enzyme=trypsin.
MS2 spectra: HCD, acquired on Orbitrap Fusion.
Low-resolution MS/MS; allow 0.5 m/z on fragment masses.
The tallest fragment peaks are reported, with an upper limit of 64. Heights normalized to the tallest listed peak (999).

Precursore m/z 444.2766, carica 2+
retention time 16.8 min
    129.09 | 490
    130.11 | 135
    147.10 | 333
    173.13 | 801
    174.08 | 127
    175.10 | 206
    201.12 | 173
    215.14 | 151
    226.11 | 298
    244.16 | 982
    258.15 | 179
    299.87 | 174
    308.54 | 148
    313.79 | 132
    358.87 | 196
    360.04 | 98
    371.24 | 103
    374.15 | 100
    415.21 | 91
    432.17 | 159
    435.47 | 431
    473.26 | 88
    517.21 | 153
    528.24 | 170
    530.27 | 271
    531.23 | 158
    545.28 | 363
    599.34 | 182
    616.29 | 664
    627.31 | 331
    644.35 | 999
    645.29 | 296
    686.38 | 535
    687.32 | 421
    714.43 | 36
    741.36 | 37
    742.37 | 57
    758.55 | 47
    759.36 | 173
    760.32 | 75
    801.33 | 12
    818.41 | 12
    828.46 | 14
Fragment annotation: 147.10 y1; 244.16 y2; 759.36 y6; 432.17 b3; 545.28 b4; 644.35 b5; 741.36 b6; 129.09 y1-H2O; 226.11 y2-H2O; 742.37 y6-NH3; 258.15 b2-H2O; 415.21 b3-NH3; 528.24 b4-NH3; 627.31 b5-NH3; 435.47 prec-H2O++; 645.29 b5 13C; 760.32 y6 13C
Proposed sequence: QFRLVPK
Match probability: 98%
Could also be: none found
PTMs: none
Precursor mass error: -0.3 ppm
Backbone bonds with an ion: 5 of 6
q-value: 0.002
Stretches of unproven order: F2-R3